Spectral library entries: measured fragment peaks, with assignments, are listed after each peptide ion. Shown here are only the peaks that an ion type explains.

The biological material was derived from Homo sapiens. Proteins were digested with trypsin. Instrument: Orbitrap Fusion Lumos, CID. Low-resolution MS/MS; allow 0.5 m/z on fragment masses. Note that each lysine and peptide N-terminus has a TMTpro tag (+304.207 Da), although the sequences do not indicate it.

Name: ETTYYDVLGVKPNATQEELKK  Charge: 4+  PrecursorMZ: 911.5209
451.4 383 y1
785.5 448 y13^3+
823.4 203 y14^3+
856.3 459 y15^3+
883.7 999 y2 or y10^2+
939.7 764 b11^2+
996.8 101 y3
1070.9 140 y20^3+
1077.5 439 b6
1078.4 138 b6 M+1
1090.8 150 y11-H2O^2+
1099.6 240 y11^2+
1176.7 158 b7
1177.7 298 y13^2+
1259.8 180 b17^2+
1289.7 292 b8
1290.6 124 b8 M+1
1445.7 115 b10
Probability correct: 0.99

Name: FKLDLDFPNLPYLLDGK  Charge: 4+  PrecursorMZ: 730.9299
451.3 140 y1
508.4 339 y2
509.3 73 y2 M+1
606.4 28 y3-NH3
623.4 321 y3
624.5 113 y3 M+1
671.0 94 b6^2+
718.5 66 y4-H2O
744.7 302 b7^2+
906.8 999 b10^2+
1036.8 209 b12^2+
1093.5 135 b13^2+
Probability correct: 0.99